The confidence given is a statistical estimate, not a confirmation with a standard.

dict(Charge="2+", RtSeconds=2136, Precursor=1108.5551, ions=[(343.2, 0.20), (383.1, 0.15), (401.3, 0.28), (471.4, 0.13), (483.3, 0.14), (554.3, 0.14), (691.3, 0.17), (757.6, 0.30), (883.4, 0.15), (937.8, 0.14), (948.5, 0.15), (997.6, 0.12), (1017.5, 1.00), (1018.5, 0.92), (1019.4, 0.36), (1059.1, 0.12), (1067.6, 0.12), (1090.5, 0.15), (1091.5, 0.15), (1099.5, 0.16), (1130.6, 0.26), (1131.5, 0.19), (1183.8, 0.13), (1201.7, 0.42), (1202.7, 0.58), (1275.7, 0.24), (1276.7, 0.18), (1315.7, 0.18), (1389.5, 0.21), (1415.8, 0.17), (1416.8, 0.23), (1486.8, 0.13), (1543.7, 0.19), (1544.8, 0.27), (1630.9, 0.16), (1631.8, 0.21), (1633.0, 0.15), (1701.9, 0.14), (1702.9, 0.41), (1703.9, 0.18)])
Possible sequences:
1. TLDAIASGATIAIPN[Deamidated]DTTNEAR (70%)
2. TLDAIASGATIAIPNDTTN[Deamidated]EAR (10%)
The site of the modification is ambiguous.
Precursor neutral mass: 2215.096 Da
Ion assignments for the first candidate: 691.3 -> y6 | 1018.5 -> y9 | 1202.7 -> y11 | 1315.7 -> y12 | 1416.8 -> y13 | 1544.8 -> y15 | 1631.8 -> y16 | 1702.9 -> y17 | 401.3 -> b4 | 471.4 -> y4-18 | 883.4 -> b10-18 | 1067.6 -> b12-18 | 1099.5 -> parent-18(2+) | 1019.4 -> y9+i | 1703.9 -> y17+i

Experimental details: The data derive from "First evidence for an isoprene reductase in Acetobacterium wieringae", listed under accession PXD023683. Sample conditions: organism: enrichment culture (Acetobacterium wieringae and Comamonas sp.); material: cells; medium: H2/bicarbonate minimal medium; treatment: isoprene; time: 10 days. Cleaved with trypsin. Peptides were fragmented with HCD and the spectra were recorded on Orbitrap Fusion Lumos. Fragment masses are of low resolution, good to about 0.5 m/z.